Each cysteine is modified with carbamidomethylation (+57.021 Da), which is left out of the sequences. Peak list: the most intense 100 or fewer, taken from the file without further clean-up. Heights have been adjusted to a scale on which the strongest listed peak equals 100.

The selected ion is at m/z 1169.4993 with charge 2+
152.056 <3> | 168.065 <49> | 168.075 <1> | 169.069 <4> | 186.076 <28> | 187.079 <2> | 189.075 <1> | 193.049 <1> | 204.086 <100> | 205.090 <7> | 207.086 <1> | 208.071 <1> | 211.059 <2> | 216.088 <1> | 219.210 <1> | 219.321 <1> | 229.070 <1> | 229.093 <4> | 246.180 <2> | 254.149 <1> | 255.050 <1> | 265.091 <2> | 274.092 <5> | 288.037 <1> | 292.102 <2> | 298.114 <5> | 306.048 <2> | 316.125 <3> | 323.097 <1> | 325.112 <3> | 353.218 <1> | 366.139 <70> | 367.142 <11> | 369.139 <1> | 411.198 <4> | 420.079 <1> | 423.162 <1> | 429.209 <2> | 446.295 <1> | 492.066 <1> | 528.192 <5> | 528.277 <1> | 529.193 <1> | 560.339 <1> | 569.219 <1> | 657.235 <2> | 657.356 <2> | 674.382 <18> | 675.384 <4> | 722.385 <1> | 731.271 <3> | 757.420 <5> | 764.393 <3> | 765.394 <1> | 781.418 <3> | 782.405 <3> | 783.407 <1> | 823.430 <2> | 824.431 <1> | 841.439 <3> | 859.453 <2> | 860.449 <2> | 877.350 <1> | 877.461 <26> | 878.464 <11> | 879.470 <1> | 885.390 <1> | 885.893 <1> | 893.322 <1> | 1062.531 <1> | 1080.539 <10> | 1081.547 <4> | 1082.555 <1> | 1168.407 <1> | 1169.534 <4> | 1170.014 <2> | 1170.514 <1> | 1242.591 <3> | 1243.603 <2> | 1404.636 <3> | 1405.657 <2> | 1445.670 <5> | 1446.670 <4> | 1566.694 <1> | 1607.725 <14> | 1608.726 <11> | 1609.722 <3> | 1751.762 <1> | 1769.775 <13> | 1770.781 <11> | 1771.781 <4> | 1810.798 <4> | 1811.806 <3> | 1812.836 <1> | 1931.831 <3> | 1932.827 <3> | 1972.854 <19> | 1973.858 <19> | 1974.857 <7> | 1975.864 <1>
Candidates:
#1 GGNLSVK, glycosylated (about 1664 Da of glycan, composition uncertain) (strong)
Measured neutral mass: 2336.984 Da
Peak labels:
| m/z | ion |
|---|---|
| 168.065 | ox HexNAc-2H2O |
| 169.069 | ox HexNAc-2H2O iso1 |
| 186.076 | ox HexNAc-H2O |
| 187.079 | ox HexNAc-H2O iso1 |
| 204.086 | ox HexNAc |
| 205.090 | ox HexNAc iso1 |
| 229.093 | b3 |
| 246.180 | y2 |
| 366.139 | ox HexHexNAc |
| 367.142 | ox HexHexNAc iso1 |
| 411.198 | b5-H2O |
| 429.209 | b5 |
| 446.295 | y4 |
| 528.192 | ox Hex2HexNAc |
| 528.277 | b6 |
| 529.193 | ox Hex2HexNAc iso1 |
| 560.339 | y5 |
| 674.382 | Y0 |
| 675.384 | Y0 iso1 |
| 877.461 | Y1 |
| 878.464 | Y1 iso1 |
| 879.470 | Y1 iso2 |
| 1080.539 | Y2 |
| 1081.547 | Y2 iso1 |
| 1082.555 | Y2 iso2 |
| 1242.591 | Y3 |
| 1243.603 | Y3 iso1 |
| 1404.636 | Y4 |
| 1566.694 | Y5 |

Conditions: Proteolytic enzyme: trypsin. Fragmentation was carried out by HCD.